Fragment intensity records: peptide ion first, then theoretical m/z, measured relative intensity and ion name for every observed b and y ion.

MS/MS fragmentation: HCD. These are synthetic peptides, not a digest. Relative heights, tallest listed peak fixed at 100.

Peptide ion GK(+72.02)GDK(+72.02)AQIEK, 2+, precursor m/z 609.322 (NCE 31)
147.113 (21%) y1,
258.145 (63%) b2,
276.155 (17%) y2,
315.166 (10%) b3,
351.177 (1%) b6^2,
389.239 (15%) y3,
394.729 (1%) y6^2,
430.193 (5%) b4,
452.243 (1%) y7^2,
471.748 (1%) b8^2,
480.753 (1%) y8^2,
517.298 (14%) y4,
580.812 (11%) y9^2,
588.335 (15%) y5,
630.309 (5%) b5,
701.346 (2%) b6,
788.451 (16%) y6,
829.405 (1%) b7,
903.478 (12%) y7,
942.489 (4%) b8,
960.500 (100%) y8,
1071.532 (1%) b9

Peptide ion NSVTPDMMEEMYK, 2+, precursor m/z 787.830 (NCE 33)
147.113 (40%) y1,
202.082 (7%) b2,
301.151 (14%) b3,
310.176 (11%) y2,
441.217 (9%) y3,
570.259 (14%) y4,
587.235 (26%) y9^2,
637.759 (4%) y10^2,
699.302 (19%) y5,
830.342 (16%) y6,
961.383 (25%) y7,
1076.410 (28%) y8,
1173.463 (100%) y9,
1274.510 (24%) y10

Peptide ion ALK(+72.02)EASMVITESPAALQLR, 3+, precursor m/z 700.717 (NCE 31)
175.119 (35%) y1,
185.128 (8%) b2,
265.176 (1%) y4^2,
288.203 (12%) y2,
384.740 (36%) y7^2,
385.245 (23%) b3,
402.202 (5%) b7^2,
416.262 (10%) y3,
428.256 (9%) y8^2,
451.736 (6%) b8^2,
514.287 (16%) b4,
529.346 (11%) y4,
558.802 (3%) b10^2,
585.324 (30%) b5,
599.843 (2%) y11^2,
600.383 (22%) y5,
623.323 (2%) b11^2,
671.420 (10%) y6,
672.356 (9%) b6,
714.898 (1%) y13^2,
758.414 (3%) y14^2,
768.473 (100%) y7,
786.403 (4%) b15^2,
793.932 (3%) y15^2,
803.397 (27%) b7,
855.505 (47%) y8,
858.453 (2%) y16^2,
902.465 (25%) b8,
963.516 (1%) b18^2,
984.547 (24%) y9,
1015.549 (4%) b9,
1085.595 (29%) y10,
1198.679 (10%) y11,
1429.724 (2%) b13

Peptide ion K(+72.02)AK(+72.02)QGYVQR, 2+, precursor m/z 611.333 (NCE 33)
175.119 (18%) y1,
272.160 (22%) b2,
303.178 (17%) y2,
329.182 (12%) b5^2,
402.246 (15%) y3,
472.277 (47%) b3,
475.756 (9%) y7^2,
511.275 (1%) y8^2,
565.309 (11%) y4,
600.335 (3%) b4,
622.331 (78%) y5,
657.357 (2%) b5,
750.389 (79%) y6,
820.420 (2%) b6,
919.488 (1%) b7,
950.505 (100%) y7,
1021.543 (64%) y8,
1047.547 (1%) b8

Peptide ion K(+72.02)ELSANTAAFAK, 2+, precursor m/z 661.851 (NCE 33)
147.113 (37%) y1,
218.150 (32%) y2,
330.166 (9%) b2,
365.218 (4%) y3,
408.709 (6%) b7^2,
436.255 (10%) y4,
443.250 (29%) b3,
601.319 (100%) b5,
816.410 (44%) b7,
958.484 (7%) b9

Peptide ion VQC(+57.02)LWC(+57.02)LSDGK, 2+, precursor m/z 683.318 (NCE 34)
147.113 (83%) y1,
204.134 (35%) y2,
228.134 (100%) b2,
319.161 (14%) y3,
388.165 (24%) b3,
406.193 (50%) y4,
501.249 (17%) b4,
519.277 (43%) y5,
679.308 (68%) y6,
865.387 (71%) y7,
978.471 (38%) y8,
1138.502 (52%) y9

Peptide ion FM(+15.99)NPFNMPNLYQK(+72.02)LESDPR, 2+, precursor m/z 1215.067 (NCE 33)
175.119 (8%) y1,
272.172 (100%) y2,
295.111 (10%) b2,
387.199 (1%) y3,
409.154 (7%) b3,
474.231 (2%) y4,
506.207 (2%) b4,
603.273 (3%) y5,
653.275 (2%) b5,
716.357 (3%) y6,
766.391 (1%) y12^2,
767.318 (2%) b6,
898.359 (4%) b7,
916.473 (4%) y7,
978.455 (1%) b15^2,
1010.993 (1%) y16^2,
1044.532 (4%) y8,
1141.533 (1%) y18^2,
1207.595 (5%) y9,
1222.538 (1%) b10,
1320.679 (2%) y10,
1434.722 (2%) y11,
1531.775 (28%) y12,
1662.816 (5%) y13,
1776.859 (3%) y14,
1923.927 (1%) y15